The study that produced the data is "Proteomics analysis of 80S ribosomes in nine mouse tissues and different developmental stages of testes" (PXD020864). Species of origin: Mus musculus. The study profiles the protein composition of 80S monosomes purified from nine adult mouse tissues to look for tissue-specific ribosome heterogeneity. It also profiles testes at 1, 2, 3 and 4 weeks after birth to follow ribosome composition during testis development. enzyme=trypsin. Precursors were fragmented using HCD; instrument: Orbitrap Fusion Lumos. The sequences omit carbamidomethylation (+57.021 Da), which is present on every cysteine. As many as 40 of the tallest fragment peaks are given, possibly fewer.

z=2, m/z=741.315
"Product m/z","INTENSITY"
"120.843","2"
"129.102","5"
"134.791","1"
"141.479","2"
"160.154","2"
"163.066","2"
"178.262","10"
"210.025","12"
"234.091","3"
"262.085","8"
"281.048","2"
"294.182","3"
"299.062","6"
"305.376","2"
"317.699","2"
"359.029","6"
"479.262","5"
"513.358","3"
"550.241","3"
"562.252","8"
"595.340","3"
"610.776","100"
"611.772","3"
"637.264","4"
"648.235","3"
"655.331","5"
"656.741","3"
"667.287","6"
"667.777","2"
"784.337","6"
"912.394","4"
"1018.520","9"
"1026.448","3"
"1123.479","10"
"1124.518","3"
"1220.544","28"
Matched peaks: 550.241 is y5, 637.264 is y6, 784.337 is y7, 912.394 is y8, 1026.448 is y9, 1123.479 is y10, 562.252 is y10^2+, 1220.544 is y11, 610.776 is y11^2+, 262.085 is b2, 234.091 is a2
Possible identities:
1) TCPPNQFSCASGR (secure, 99%)
Chemical formula: C59H92N20O21S2 | Explained intensity: 63% | From protein: Prolow-density lipoprotein receptor-related protein 1 (Lrp1, Q91ZX7) | Residues: 936-948 | Taxon: Mus musculus